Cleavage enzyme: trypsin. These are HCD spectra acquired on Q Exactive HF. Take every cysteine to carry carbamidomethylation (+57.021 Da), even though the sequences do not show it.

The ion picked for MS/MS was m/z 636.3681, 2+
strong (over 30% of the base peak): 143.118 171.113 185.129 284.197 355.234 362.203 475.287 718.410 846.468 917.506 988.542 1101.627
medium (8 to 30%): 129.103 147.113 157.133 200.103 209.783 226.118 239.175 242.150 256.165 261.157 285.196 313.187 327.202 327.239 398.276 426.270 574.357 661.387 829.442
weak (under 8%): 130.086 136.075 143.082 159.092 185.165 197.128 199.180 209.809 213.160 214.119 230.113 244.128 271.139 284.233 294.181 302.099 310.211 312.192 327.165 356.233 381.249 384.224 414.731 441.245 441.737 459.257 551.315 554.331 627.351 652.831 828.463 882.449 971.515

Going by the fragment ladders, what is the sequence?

Precursor (2+) at m/z 636.3681: neutral mass 1270.722 Da.

Stepping through the y ions from the C-terminus, beginning from water plus a proton (19.018):
y1 147.113: +128.095 = K
y2 261.157: +114.044 = N
y3 362.203: +101.046 = T
y4 475.287: +113.084 = L/I
y5 574.357: +99.070 = V
y6 661.387: +87.030 = S
y7 718.410: +57.023 = G
y8 846.468: +128.058 = Q
y9 917.506: +71.038 = A
y10 988.542: +71.036 = A
y11 1101.627: +113.085 = L/I
Taking the last y ion from MH+ leaves 170.10 = perhaps A + V, or G + L/I (order unknown)

Series: b; read from: N-terminus; start: a proton (1.007):
b2 171.113: +170.106 = perhaps A + V, or G + L/I (order unknown)
b3 284.197: +113.084 = L/I
b4 355.234: +71.037 = A
b5 426.270: +71.036 = A
b6 554.331: +128.061 = Q

From these steps alone: [gap 170.106]LAAQGSVLTNK. Each L may be isoleucine.

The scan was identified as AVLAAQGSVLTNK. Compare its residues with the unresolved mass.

Gap 170.106 -> AV (170.106)
Calculated mass 1270.725 Da; observed 1270.722 Da.

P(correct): 99%
Ion assignments: y1 (147.11), y2 (261.16), y3 (362.20), y4 (475.29), y5 (574.36), y6 (661.39), y7 (718.41), y8 (846.47), y9 (917.51), y9^2+ (459.26), y10 (988.54), y11 (1101.63), y11^2+ (551.32), b2 (171.11), b3 (284.20), b4 (355.23), b5 (426.27), b6 (554.33), y1-H2O (129.10), y1-NH3 (130.09), y2-NH3 (244.13), y8-H2O (828.46), y8-NH3 (829.44), y8-H2O^2+ (414.73), y10-NH3 (971.52), a2 (143.12), a4 (327.24), a5 (398.28), internal AA (143.08), internal LA-CO (157.13), internal LA (185.13), internal VL-CO (185.17), internal AQ (200.10), internal VL (213.16), internal LAA (256.17), internal AAQ (271.14), internal LAAQ (384.22)